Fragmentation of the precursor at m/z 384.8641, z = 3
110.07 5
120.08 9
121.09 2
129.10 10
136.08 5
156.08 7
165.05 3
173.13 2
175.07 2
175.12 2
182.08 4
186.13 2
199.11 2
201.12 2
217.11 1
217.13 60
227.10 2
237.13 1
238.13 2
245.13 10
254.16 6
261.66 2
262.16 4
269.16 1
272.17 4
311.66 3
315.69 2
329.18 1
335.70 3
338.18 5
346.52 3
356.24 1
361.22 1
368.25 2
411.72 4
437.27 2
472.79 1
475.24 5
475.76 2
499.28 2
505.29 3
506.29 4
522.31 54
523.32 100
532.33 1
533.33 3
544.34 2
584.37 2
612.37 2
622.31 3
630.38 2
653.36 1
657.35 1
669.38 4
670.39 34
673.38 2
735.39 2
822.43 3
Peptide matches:
* DSKSLFHYR	fairly high, 90%
Modifications: none | Theoretical neutral mass: 1151.5724 Da | Precursor error: -1.6 ppm | Bond coverage: 8 of 8 | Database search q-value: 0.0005 | Order not shown by the fragments: none
Fragment assignments: 110.07: immonium H, 120.08: immonium F, 121.09: immonium F iso1, 136.08: immonium Y, 175.07: a2, 175.12: y1, 238.13: y3^2, 311.66: y4^2, 338.18: y2, 346.52: y8^3, 411.72: y6^2, 475.24: y3, 475.76: y7^2, 622.31: y4, 735.39: y5, 822.43: y6

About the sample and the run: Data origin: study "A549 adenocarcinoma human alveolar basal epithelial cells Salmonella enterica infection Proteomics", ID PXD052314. Organisms in this study: Escherichia coli and Homo sapiens. Note that the peptides were measured with no protease digestion. MS/MS on Orbitrap Exploris 480, fragmentation by HCD.